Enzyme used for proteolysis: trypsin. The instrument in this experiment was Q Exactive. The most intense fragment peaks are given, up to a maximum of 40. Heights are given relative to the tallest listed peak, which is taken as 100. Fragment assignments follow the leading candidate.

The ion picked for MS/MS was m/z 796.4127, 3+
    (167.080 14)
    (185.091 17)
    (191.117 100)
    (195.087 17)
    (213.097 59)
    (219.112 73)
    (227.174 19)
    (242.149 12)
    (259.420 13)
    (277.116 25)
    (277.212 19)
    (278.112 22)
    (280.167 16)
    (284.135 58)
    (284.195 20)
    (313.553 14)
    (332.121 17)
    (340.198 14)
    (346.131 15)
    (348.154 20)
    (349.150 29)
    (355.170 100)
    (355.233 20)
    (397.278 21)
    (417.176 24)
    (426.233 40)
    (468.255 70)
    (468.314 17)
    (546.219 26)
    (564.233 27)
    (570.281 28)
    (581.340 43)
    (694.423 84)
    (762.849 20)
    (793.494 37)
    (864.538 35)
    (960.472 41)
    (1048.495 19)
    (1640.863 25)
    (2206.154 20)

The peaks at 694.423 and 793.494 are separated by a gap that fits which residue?
gap=99.071; residue=valine (V); residue mass=99.068

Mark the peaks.
y2 213.10
y3 284.14
y4 355.17
y5 468.26
y6 581.34
y7 694.42
y8 793.49
y9 864.54
b2 219.11
b3 348.15
b5 564.23
y2-H2O 195.09
b4-H2O 417.18
b5-H2O 546.22
a2 191.12
int(PS-H2O) 167.08
int(PS) 185.09
int(LL) 227.17
int(LQ) 242.15
int(FE) 277.12
int(NY) 278.11
int(AVL) 284.20
int(NYA) 349.15
int(AVLL) 397.28
int(PSLQ) 426.23

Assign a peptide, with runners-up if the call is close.
AFESEPSLQSGINYAVLLLAAGH
How sure: 99%
Other candidates: none in contention